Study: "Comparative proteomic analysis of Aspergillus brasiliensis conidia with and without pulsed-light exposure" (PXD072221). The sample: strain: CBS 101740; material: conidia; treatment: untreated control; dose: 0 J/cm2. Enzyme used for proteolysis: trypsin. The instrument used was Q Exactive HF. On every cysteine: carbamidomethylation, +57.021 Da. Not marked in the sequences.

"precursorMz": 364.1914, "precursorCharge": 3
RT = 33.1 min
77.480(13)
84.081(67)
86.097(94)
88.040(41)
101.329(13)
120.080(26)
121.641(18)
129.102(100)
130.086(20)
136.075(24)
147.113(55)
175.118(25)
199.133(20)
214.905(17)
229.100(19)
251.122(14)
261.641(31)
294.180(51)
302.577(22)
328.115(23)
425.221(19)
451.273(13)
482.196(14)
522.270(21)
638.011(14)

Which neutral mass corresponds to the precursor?
Taking the proton mass 1.00728 off the m/z and then multiplying by 3 gives 1089.552 Da.

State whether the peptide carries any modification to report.
Nope.

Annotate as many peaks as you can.
84.081 [imm. K-NH3], 86.097 [imm. L/I], 88.040 [imm. D], 120.080 [imm. F], 129.102 [y1-H2O], 130.086 [y1-NH3], 147.113 [y1], 229.100 [int(PM)], 261.641 [y4^2], 294.180 [y2], 328.115 [int(PDD)], 425.221 [y3], 522.270 [y4]

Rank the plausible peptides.
KLPDDPMFK
Certainty: confident, 99%
Lower-ranked matches: none

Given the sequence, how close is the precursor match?
The error is -0.5 ppm relative to the theoretical m/z of 364.1916.

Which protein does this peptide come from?
Citrate synthase (ASPBRDRAFT_45597, A0A1L9UC89), residues 376 to 384.

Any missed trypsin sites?
Count: 1. Location: after K1.

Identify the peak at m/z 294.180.
The peak at m/z 294.180 is y2: the last 2 residues (FK), charge 1+.